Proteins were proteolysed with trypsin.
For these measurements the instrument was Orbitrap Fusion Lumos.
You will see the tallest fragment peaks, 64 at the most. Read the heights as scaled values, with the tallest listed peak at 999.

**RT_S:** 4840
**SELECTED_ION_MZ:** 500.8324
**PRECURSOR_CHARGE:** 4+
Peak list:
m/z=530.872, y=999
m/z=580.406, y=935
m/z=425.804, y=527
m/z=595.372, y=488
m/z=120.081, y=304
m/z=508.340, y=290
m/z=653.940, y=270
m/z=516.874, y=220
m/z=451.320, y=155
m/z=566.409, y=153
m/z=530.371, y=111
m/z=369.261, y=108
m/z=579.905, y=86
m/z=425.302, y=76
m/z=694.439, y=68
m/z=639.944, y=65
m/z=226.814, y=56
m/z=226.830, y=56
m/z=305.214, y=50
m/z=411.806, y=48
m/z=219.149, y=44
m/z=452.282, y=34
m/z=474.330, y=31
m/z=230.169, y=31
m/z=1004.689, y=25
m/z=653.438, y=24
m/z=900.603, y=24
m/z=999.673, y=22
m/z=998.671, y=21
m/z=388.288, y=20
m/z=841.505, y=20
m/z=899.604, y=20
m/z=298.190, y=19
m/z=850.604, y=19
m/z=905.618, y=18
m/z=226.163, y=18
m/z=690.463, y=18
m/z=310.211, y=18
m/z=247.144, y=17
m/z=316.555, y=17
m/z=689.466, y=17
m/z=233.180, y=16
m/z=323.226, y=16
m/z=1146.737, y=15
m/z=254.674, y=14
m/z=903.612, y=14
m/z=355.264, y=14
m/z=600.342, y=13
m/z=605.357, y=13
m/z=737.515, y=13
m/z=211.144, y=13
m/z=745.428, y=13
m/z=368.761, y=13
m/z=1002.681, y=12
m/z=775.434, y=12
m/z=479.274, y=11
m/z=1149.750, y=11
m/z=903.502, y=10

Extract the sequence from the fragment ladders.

Precursor record: m/z 500.8324 | charge 4+ | neutral mass 1999.300 Da.

Series: y; read from: C-terminus; start: water plus a proton (19.018):
y1 451.320: +432.302 = K(+304.21)
y2 508.340: +57.020 = G
y3 595.372: +87.032 = S
y4 694.439: +99.067 = V
y5 841.505: +147.066 = F
MH+ minus the last y ion: 1158.80 = a stretch that the mass alone does not identify

We read the b series from the N-terminus, starting from a proton (1.007):
b1 737.515: +736.508 = K(+304.21) with the terminal +304.21
b2 850.604: +113.089 = L/I

b 850.604 plus y 841.505 differs from the neutral mass plus two protons by 309.21 = a stretch that the mass alone does not identify

So far the sequence reads (tmtpro)-K(tmtpro)L<309.21>FVSGK(tmtpro), with masses in place of the unread parts. Each L may be isoleucine.

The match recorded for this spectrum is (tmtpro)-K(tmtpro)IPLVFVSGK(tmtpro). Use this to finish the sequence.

309.21: PLV, 309.205 by calculation
The peptide's calculated mass is 1999.302 Da.

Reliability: 0.99
Annotation: y1 451.32, y1²⁺ 226.16, y2 508.34, y2²⁺ 254.67, y3 595.37, y3²⁺ 298.19, y4 694.44, y5 841.51, b1 737.52, b1²⁺ 369.26, b2 850.60, b2²⁺ 425.80, b3²⁺ 474.33, b4²⁺ 530.87, b5²⁺ 580.41, b6²⁺ 653.94, internal IP 211.14, internal VF-CO 219.15, internal VF 247.14, internal PLV 310.21, immonium F 120.08, intact tag 305.21